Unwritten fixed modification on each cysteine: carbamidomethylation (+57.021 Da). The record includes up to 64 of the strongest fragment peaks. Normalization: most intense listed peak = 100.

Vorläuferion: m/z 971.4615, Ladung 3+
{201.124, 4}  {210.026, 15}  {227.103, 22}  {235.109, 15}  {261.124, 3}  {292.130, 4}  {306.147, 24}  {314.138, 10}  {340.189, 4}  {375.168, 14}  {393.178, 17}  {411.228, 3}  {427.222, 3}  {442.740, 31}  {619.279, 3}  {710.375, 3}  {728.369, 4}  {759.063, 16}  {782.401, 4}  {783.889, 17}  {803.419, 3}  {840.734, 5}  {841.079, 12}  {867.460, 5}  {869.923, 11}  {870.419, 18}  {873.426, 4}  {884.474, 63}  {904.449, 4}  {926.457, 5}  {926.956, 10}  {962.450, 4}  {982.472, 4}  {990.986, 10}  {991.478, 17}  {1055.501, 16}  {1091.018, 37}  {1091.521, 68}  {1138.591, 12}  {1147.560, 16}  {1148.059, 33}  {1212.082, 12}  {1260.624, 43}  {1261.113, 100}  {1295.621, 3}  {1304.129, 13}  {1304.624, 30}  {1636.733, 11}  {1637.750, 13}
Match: TGFSPEIAEELGDYQYLDPNEVNRR - 0.99
Modified residues: none; Theoretical neutral mass: 2911.3624 Da; Explained intensity: 74%; Bond coverage: 12 of 24; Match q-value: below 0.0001; Observed mass: 2911.363 Da
Peak identities:
227.103 int PE
235.109 int FS
292.130 int YQ
306.147 b3
314.138 int SPE
340.189 int PEI
375.168 b4-H2O
393.178 b4
411.228 int PEIA
427.222 int SPEI
442.740 y7++
619.279 b6
783.889 y12++
869.923 y14++
870.419 y14++ 13C
884.474 y7
926.457 y15++
926.956 y15++ 13C
982.472 y8-NH3
990.986 y16++
991.478 y16++ 13C
1055.501 y17++
1091.018 y18++
1091.521 y18++ 13C
1147.560 y19++
1148.059 y19++ 13C
1212.082 y20++
1260.624 y21++
1295.621 y22-NH3++
1304.129 y22++
1304.624 y22++ 13C
1637.750 b15

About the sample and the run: The enzyme used for digestion was trypsin. Instrument used: Q Exactive.